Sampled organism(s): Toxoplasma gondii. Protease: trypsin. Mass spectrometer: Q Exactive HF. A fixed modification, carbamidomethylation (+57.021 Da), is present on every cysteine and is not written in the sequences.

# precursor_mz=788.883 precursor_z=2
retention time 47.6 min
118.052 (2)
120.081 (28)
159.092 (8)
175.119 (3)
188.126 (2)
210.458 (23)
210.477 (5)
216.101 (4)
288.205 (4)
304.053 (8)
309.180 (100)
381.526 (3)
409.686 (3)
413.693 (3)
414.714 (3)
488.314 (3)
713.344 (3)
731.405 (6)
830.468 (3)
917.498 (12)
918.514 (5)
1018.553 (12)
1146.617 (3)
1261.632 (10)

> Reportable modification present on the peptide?
None to report.

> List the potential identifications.
WEDGATSVQDTVIR, very strong, 99%

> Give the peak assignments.
* 175.119 = y1 +R
* 288.205 = y2 +I
* 488.314 = y4 +TV
* 731.405 = y6 +QD
* 830.468 = y7 +V
* 917.498 = y8 +S
* 1018.553 = y9 +T
* 1146.617 = y11 +GA
* 1261.632 = y12 +D
* 159.092 = imm W

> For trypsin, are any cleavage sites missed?
None present.

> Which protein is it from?
HEAT repeat-containing protein (TGME49_290340, S8GHT5), residues 394 to 407.